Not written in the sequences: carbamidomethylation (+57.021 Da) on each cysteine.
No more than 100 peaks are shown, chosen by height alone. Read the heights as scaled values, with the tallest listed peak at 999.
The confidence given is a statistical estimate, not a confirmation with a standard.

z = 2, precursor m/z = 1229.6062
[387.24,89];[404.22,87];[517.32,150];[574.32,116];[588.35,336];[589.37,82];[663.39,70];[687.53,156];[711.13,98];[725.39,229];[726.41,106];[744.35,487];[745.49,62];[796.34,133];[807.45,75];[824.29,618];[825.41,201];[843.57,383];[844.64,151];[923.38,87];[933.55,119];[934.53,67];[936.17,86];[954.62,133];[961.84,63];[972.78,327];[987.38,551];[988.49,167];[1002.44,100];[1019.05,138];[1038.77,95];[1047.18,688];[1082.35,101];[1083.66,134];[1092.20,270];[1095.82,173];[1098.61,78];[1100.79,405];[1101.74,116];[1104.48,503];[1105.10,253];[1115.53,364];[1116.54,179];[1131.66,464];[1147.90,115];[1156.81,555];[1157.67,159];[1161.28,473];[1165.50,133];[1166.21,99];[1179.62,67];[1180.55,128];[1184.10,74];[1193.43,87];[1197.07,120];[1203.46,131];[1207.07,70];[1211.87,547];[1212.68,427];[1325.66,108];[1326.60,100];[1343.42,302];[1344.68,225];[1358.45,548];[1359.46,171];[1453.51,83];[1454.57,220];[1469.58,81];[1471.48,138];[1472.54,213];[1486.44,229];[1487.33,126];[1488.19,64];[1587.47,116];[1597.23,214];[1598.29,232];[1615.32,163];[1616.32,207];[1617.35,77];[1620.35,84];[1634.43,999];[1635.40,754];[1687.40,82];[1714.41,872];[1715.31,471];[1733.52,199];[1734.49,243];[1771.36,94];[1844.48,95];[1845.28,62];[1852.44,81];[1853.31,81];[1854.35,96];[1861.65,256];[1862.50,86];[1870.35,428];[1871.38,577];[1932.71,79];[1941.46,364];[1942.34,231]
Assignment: HIDCAQVYQNEKEVGVALQEK (confidence 0.99)
Modifications: only the fixed ones
Calculated monoisotopic mass: 2457.1958 Da
Mass error: +0.8 ppm
Explained intensity: 52%
Measured neutral mass: 2457.198 Da
Residues the ladder does not order: N10-E11
Fragment ions: 404.22 y3; 517.32 y4; 588.35 y5; 589.37 y5 iso1; 663.39 y12-H2O²⁺; 687.53 y6; 725.39 b6; 726.41 b6 iso1; 744.35 y7; 745.49 y7 iso1; 796.34 a7; 807.45 b7-NH3; 824.29 b7; 825.41 b7 iso1; 843.57 y8; 844.64 y8 iso1; 987.38 b8; 988.49 b8 iso1; 1047.18 y18²⁺; 1092.20 b19²⁺; 1098.61 b9-NH3; 1100.79 y10; 1101.74 y10 iso1; 1104.48 y19²⁺; 1115.53 b9; 1116.54 b9 iso1; 1156.81 b20²⁺; 1161.28 y20²⁺; 1325.66 y12-H2O; 1326.60 y12-H2O iso1; 1343.42 y12; 1358.45 b11; 1359.46 b11 iso1; 1469.58 b12-NH3; 1471.48 y13; 1486.44 b12; 1487.33 b12 iso1; 1634.43 y14; 1635.40 y14 iso1; 1861.65 y16; 1862.50 y16 iso1; 1932.71 y17

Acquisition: organism=Rattus norvegicus. Conditions of this sample: strain: Brown Norway; material: retina. Protease for the digest: trypsin. MS instrument: LTQ Orbitrap Velos. Fragment m/z values are accurate only to about 0.5.